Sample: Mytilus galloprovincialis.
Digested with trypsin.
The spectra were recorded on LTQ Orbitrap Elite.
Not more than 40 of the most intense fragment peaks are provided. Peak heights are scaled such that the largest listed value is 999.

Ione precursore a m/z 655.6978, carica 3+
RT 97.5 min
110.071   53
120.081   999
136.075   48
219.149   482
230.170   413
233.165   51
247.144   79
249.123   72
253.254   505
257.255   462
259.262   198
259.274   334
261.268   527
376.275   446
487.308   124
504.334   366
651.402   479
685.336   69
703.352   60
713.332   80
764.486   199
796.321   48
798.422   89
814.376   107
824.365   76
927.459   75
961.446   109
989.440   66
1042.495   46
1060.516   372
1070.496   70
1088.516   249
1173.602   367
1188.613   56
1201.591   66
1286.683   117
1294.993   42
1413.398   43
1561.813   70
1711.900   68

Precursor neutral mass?
Neutral mass = 3 × (m/z − 1.00728) = 1964.072 Da.

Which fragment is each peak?
imm F: 120.08
a2: 219.15
cleaved tag: 230.17
b2: 247.14
y1: 376.28
y2-NH3: 487.31
y2: 504.33
y3: 651.40
b6-H2O: 685.34
b6: 703.35
y4: 764.49
a10: 1060.52
b10-H2O: 1070.50
b10: 1088.52
a11: 1173.60
b11: 1201.59

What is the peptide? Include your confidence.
{"VFEGNRPSNSILFQK(tmt)": "near certain"}